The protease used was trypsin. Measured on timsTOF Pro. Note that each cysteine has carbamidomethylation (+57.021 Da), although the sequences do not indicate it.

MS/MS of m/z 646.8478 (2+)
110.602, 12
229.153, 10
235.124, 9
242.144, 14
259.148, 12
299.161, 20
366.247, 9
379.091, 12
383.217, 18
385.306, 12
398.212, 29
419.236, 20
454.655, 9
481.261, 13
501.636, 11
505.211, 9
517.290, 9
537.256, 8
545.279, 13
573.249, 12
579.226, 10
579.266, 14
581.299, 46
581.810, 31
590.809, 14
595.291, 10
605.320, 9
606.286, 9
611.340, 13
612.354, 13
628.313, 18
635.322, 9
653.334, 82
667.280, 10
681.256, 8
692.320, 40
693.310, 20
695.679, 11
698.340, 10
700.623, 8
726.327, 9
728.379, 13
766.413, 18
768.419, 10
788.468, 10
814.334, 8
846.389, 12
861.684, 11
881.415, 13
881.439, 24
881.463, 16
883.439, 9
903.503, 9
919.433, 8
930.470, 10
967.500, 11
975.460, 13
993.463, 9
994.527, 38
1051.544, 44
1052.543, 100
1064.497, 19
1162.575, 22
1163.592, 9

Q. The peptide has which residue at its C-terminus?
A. Arginine, written R.

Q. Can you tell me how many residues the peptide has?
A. A total of 11 residues.

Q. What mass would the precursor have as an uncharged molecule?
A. By the relation M = (m/z − 1.00728) × 2, M is 1291.681 Da.

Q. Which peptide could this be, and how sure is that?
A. LQGLDLSFFPR
Posterior probability: 0.99
Other possibilities: none in contention

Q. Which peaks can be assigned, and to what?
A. y3 +FPR at 419.236, y5 +SF at 653.334, y6 +L at 766.413, y7 +D at 881.439, y8 +L at 994.527, y9 +G at 1051.544, b2 +LQ at 242.144, y5-H2O at 635.322, y10-NH3 at 1162.575, y10-H2O^2 at 581.299

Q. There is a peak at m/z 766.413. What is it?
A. For m/z 766.413, the assignment is y6: the last 6 residues (LSFFPR), charge 1+.

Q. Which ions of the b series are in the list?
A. b2.

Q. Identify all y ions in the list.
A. y3, y5, y6, y7, y8 and y9.